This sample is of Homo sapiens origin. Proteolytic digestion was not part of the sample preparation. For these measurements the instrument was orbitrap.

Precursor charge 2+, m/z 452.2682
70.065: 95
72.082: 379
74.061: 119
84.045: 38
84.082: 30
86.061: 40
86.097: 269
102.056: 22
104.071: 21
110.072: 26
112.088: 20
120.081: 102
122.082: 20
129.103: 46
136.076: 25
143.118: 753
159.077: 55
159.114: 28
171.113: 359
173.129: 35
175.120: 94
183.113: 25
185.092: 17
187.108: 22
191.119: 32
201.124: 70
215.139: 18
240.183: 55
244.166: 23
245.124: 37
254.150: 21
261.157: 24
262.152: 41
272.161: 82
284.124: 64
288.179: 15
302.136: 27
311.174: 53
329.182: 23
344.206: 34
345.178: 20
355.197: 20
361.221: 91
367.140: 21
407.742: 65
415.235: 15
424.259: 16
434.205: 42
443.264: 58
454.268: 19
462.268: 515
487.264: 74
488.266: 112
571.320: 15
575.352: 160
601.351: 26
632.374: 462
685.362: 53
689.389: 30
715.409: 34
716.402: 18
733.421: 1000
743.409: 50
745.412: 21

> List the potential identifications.
AVTGITVSR (near certain)

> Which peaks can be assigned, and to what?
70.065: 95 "?"
72.082: 379 "immonium V"
74.061: 119 "immonium T"
84.045: 38 "?"
84.082: 30 "?"
86.061: 40 "?"
86.097: 269 "immonium L/I"
102.056: 22 "?"
104.071: 21 "?"
110.072: 26 "?"
112.088: 20 "immonium R-NH3"
120.081: 102 "?"
122.082: 20 "?"
129.103: 46 "?"
136.076: 25 "?"
143.118: 753 "a2"
159.077: 55 "internal TG"
159.114: 28 "internal VS-CO"
171.113: 359 "b2"
173.129: 35 "internal VT-CO"
175.120: 94 "y1"
183.113: 25 "internal VT-H2O"
185.092: 17 "?"
187.108: 22 "internal VS"
191.119: 32 "?"
201.124: 70 "internal VT"
215.139: 18 "internal IT"
240.183: 55 "?"
244.166: 23 "a3"
245.124: 37 "y2-NH3"
254.150: 21 "b3-H2O"
261.157: 24 "?"
262.152: 41 "y2"
272.161: 82 "b3"
284.124: 64 "?"
288.179: 15 "y5++"
302.136: 27 "?"
311.174: 53 "b4-H2O"
329.182: 23 "b4"
344.206: 34 "?"
345.178: 20 "?"
355.197: 20 "?"
361.221: 91 "y3"
367.140: 21 "?"
407.742: 65 "y8-H2O++"
415.235: 15 "?"
424.259: 16 "b5-H2O"
434.205: 42 "?"
443.264: 58 "parent-H2O++"
454.268: 19 "?"
462.268: 515 "y4"
487.264: 74 "?"
488.266: 112 "?"
571.320: 15 "?"
575.352: 160 "y5"
601.351: 26 "?"
632.374: 462 "y6"
685.362: 53 "?"
689.389: 30 "?"
715.409: 34 "y7-H2O"
716.402: 18 "y7-NH3"
733.421: 1000 "y7"
743.409: 50 "?"
745.412: 21 "?"